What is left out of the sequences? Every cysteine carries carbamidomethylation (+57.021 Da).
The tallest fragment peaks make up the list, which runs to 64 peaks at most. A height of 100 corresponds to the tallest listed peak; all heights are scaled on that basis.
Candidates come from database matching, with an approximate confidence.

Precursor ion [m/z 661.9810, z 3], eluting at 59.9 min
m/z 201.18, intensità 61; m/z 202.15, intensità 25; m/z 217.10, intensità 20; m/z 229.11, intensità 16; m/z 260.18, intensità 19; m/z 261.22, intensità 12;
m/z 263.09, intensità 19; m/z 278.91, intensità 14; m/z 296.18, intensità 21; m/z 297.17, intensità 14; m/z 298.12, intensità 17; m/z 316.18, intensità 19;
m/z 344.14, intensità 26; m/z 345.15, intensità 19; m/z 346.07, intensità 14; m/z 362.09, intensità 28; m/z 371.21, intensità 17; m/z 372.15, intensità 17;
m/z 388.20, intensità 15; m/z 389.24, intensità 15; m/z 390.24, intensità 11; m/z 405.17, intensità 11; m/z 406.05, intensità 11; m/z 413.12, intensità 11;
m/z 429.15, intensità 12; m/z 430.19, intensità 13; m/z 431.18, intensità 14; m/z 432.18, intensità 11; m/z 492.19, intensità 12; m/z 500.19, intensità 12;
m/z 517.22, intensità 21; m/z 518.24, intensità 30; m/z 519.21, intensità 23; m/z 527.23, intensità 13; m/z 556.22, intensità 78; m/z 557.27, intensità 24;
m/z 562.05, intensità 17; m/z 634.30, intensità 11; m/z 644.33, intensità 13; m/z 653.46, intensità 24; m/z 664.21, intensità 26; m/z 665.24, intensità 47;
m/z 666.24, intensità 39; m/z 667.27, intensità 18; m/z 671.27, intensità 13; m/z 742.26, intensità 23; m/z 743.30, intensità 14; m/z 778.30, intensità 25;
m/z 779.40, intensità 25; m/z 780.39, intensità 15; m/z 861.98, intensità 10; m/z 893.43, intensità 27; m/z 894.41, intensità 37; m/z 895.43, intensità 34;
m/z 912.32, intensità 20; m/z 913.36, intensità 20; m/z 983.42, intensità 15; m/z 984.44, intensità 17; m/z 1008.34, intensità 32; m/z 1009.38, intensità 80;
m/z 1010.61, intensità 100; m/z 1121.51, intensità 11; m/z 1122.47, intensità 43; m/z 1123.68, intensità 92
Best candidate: M(+15.99)DVFSEYLAGIADPFHR, good
Theoretical neutral mass: 1982.9196 Da; Mass error: +0.8 ppm; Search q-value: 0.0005; Protein match: Intracellular iron chaperone frataxin (fra, Q797E6); Organism: Bacillus subtilis
Assignments: y4 at 556.22; b3 at 362.09; b3-H2O at 344.14; y4 iso1 at 557.27; y6 at 742.26; y8 at 912.32; b2 at 263.09; y9 at 983.42; y6 iso1 at 743.30; y5 at 671.27; y9 2+ or b8-H2O 2+ at 492.19

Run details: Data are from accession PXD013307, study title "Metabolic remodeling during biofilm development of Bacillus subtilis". The origin of the sample is Bacillus subtilis subsp. subtilis NCIB 3610 = ATCC 6051 = DSM 10. Conditions of this sample: strain: NCIB 3610; material: pellicle biofilm cells; time: 32 h. Digestion protease: trypsin. Fragmentation by HCD. Fragment m/z values are accurate only to about 0.5.